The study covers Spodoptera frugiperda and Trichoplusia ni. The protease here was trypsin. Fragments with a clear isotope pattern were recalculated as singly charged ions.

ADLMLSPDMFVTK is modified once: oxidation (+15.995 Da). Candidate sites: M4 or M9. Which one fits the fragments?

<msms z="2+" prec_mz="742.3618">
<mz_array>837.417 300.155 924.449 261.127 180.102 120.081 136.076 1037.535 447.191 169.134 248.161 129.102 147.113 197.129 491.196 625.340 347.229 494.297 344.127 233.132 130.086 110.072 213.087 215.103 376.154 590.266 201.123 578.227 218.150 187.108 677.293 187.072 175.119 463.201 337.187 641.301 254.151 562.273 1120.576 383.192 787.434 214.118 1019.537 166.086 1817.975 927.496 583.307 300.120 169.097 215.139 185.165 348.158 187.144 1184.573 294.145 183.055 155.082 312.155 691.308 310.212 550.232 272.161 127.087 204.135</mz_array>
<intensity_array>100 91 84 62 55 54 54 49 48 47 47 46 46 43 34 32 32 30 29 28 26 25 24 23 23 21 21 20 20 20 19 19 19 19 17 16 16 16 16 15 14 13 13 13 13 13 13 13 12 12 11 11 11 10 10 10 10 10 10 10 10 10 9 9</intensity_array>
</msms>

M4 is the site: ADLM[+15.9949]LSPDMFVTK. The ions y7+ at 837.417, y8+ at 924.449 and y9+ at 1037.535 fit M4 and not M9.

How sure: 99%
Explained peaks: y1+ at 147.11; y2+ at 248.16; y3+ at 347.23; y4+ at 494.30; y5+ at 625.34; y7+ at 837.42; y8+ at 924.45; y9+ at 1037.54; y10+ at 1184.57; b2+ at 187.07; b3+ at 300.16; b4+ at 447.19; y1-H2O+ at 129.10; y1-NH3+ at 130.09; y10-CH4SO+ at 1120.58; b4-CH4SO+ at 383.19; b6-CH4SO+ at 583.31; a3+ at 272.16; internal LS at 201.12; internal PD at 213.09; internal LM[+15.9949]-CO at 233.13; internal LM[+15.9949] at 261.13; internal SPD at 300.12; internal PDM at 344.13; internal M[+15.9949]LS at 348.16; internal DLM[+15.9949] at 376.15; internal PDMF at 491.20; internal PDMFV at 590.27; internal PDMFVT at 691.31; imm F at 120.08